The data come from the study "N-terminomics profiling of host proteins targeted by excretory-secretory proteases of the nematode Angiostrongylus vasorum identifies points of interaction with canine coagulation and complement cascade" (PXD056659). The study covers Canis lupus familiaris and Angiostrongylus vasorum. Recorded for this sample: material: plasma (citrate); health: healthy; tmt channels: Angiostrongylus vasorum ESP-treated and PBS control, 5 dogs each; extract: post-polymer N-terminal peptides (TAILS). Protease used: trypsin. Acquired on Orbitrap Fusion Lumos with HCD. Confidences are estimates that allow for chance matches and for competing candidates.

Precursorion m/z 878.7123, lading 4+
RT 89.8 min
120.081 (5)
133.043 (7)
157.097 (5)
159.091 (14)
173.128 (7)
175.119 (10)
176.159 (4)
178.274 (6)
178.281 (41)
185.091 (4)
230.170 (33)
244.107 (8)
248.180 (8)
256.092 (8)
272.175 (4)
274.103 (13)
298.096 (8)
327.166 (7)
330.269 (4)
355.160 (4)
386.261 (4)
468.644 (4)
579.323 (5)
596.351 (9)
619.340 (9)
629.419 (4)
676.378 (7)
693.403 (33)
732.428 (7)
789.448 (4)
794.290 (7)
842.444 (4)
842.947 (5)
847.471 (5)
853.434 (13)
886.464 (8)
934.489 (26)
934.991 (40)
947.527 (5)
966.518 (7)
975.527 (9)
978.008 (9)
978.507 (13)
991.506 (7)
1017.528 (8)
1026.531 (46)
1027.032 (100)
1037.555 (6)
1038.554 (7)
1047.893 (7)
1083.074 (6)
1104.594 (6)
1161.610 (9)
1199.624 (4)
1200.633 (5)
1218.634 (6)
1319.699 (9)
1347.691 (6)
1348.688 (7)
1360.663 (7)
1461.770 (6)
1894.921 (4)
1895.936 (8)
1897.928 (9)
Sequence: GDTVC[Carbamidomethyl]TK[TMT6plex]LGWIPSPSC[Carbamidomethyl]K[TMT6plex]EALC[Carbamidomethyl]PPPNIR (99%)
Modifications: carbamidomethylation on C5, a TMT 6/10/11-plex tag on K7, carbamidomethylation on C16, a TMT 6/10/11-plex tag on K17 and carbamidomethylation on C21
Elemental formula: C148[13C]8H253N39[15N]2O44S3
Bonds covered: 15 of 26
Protein: Complement factor H (CFH, A0A8C0S2A6)
Ion assignments:
120.081 (5) [n/a]
133.043 (7) [immonium C(cam)]
157.097 (5) [n/a]
159.091 (14) [immonium W]
173.128 (7) [n/a]
175.119 (10) [y1]
176.159 (4) [n/a]
178.274 (6) [n/a]
178.281 (41) [n/a]
185.091 (4) [n/a]
230.170 (33) [cleaved tag]
244.107 (8) [n/a]
248.180 (8) [n/a]
256.092 (8) [b3-H2O]
272.175 (4) [n/a]
274.103 (13) [b3]
298.096 (8) [n/a]
327.166 (7) [n/a]
330.269 (4) [n/a]
355.160 (4) [b4-H2O]
386.261 (4) [n/a]
468.644 (4) [n/a]
579.323 (5) [y5-NH3]
596.351 (9) [y5]
619.340 (9) [int. C[Carbamidomethyl]TK[TMT6plex]]
629.419 (4) [int. TK[TMT6plex]LG]
676.378 (7) [y6-NH3]
693.403 (33) [y6]
732.428 (7) [int. C[Carbamidomethyl]TK[TMT6plex]L]
789.448 (4) [n/a]
794.290 (7) [n/a]
842.444 (4) [y12²⁺]
842.947 (5) [y12²⁺ 13C]
847.471 (5) [n/a]
853.434 (13) [y7]
886.464 (8) [int. PSPSC[Carbamidomethyl]K[TMT6plex]]
934.489 (26) [y14²⁺]
934.991 (40) [y14²⁺ 13C]
947.527 (5) [n/a]
966.518 (7) [y8]
975.527 (9) [n/a]
978.008 (9) [y15²⁺]
978.507 (13) [y15²⁺ 13C]
991.506 (7) [b7]
1017.528 (8) [y16-H2O²⁺]
1026.531 (46) [y16²⁺]
1027.032 (100) [y16²⁺ 13C]
1037.555 (6) [y9]
1038.554 (7) [y9 13C]
1047.893 (7) [n/a]
1083.074 (6) [y17²⁺]
1104.594 (6) [b8]
1161.610 (9) [b9]
1199.624 (4) [n/a]
1200.633 (5) [n/a]
1218.634 (6) [n/a]
1319.699 (9) [a10]
1347.691 (6) [b10]
1348.688 (7) [b10 13C]
1360.663 (7) [n/a]
1461.770 (6) [n/a]
1894.921 (4) [n/a]
1895.936 (8) [n/a]
1897.928 (9) [n/a]